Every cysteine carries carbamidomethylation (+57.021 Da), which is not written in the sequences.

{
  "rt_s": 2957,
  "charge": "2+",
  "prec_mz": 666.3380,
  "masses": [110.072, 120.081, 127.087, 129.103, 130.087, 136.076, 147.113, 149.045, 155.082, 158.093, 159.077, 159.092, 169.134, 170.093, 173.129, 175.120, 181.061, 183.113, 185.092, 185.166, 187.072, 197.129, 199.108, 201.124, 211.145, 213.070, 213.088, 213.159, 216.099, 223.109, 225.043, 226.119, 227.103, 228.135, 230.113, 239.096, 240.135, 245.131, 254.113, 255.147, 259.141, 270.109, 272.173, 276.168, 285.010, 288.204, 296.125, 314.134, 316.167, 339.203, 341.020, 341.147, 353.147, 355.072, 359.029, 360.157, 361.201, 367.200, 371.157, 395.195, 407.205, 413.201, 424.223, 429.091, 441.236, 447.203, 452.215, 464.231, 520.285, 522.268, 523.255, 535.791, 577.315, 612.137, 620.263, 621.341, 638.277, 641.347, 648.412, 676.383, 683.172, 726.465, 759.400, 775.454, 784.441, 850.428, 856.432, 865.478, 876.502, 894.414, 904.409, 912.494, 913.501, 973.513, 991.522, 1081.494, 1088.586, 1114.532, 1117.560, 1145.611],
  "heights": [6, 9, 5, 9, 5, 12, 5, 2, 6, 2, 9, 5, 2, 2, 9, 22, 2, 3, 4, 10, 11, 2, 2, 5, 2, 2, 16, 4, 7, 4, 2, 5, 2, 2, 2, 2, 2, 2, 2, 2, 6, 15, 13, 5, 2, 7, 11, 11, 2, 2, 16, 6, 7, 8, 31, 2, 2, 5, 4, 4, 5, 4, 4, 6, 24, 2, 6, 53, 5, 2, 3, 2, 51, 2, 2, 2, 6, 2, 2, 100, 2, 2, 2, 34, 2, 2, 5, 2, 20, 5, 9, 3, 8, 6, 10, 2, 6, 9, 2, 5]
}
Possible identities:
- DAGPDTVVIGMTR - 99%
Elemental formula: C55H94N16O20S
Calculated mass: 1330.6551 Da
Precursor error: +4.8 ppm
Explained intensity: 61%
Backbone bonds with an ion: 11 of 12
From protein: NT-3 growth factor receptor (NTRK3, Q16288)
Protein positions: 495-507
Species: Homo sapiens
Measured neutral mass: 1330.661 Da
Peak labels: y_1+ (175.120), y_2+ (276.168), y_3+ (407.205), y_4+ (464.231), y_5+ (577.315), y_6+ (676.383), y_7+ (775.454), y_8+ (876.502), y_9+ (991.522), y_10+ (1088.586), y_11+ (1145.611), b_2+ (187.072), b_4+ (341.147), y_1-NH3+ (158.093), y_2-NH3+ (259.141), y_4-NH3+ (447.203), y_9-H2O+ (973.513), y_10-H2O++ (535.791), b_7-H2O+ (638.277), b_9-H2O+ (850.428), a_2+ (159.077), a_3+ (216.099), GP-CO internal (127.087), GP internal (155.082), TV-CO internal (173.129), TV-H2O internal (183.113), PD-CO internal (185.092), VI-CO internal (185.166), TV internal (201.124), PD internal (213.088), VI internal (213.159), AGP internal (226.119), GPD internal (270.109), PDT-H2O internal (296.125), PDT internal (314.134), GPDT internal (371.157)

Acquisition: The sample analysed here came from Homo sapiens. Fragmentation technique: HCD.